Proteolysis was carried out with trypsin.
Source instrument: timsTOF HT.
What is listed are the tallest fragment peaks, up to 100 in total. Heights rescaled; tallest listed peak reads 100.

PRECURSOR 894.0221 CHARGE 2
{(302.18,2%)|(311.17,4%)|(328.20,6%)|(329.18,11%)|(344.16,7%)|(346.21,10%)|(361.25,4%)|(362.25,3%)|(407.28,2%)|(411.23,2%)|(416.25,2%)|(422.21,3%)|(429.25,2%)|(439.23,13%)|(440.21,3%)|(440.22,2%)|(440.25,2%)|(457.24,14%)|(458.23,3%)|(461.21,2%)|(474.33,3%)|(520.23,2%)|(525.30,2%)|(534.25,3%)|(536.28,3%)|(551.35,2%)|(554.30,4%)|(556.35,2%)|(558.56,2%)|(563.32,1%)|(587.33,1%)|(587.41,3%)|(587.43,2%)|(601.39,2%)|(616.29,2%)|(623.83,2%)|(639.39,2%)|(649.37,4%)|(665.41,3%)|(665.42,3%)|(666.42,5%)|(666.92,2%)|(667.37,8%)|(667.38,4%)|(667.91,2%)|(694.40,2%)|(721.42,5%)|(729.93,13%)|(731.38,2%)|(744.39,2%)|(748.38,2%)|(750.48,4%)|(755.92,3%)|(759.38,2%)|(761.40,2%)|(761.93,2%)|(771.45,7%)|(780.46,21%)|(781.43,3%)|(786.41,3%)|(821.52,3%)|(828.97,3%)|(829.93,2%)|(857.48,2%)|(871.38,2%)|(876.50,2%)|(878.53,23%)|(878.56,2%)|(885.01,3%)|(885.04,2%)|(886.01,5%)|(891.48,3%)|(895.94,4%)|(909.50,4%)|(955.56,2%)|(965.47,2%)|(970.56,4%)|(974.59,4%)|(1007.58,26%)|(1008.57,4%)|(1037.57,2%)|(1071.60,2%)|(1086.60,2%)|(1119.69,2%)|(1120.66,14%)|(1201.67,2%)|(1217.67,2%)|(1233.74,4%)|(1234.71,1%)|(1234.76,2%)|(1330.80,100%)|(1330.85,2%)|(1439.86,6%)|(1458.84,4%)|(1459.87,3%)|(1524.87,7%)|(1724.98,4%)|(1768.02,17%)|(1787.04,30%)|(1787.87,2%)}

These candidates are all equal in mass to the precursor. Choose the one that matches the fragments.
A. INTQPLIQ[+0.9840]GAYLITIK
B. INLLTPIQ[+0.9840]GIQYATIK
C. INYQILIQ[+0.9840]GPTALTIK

The answer is A, INTQPLIQ[+0.9840]GAYLITIK. How many b and y ions does each candidate match? 19 for A, 3 for B and 3 for C.

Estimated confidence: firm, 99%
Marked peaks: y3 361.25, y4 474.33, y5 587.41, y6 750.48, y7 821.52, y8 878.53, y9 1007.58, y10 1120.66, y11 1233.74, y12 1330.80, y13 1458.84, y13++ 729.93, b3 329.18, b4 457.24, b5 554.30, b6 667.37, b7 780.46, b8 909.50, b10 1037.57, y13-NH3++ 721.42, y14-H2O++ 771.45, y15-NH3++ 828.97, b3-H2O 311.17, b4-H2O 439.23, b4-NH3 440.21, b5-H2O 536.28, b6-H2O 649.37, b8-H2O 891.48, precursor-H2O++ 885.01, precursor 1787.04, internal NTQ 344.16, internal TQPL 440.25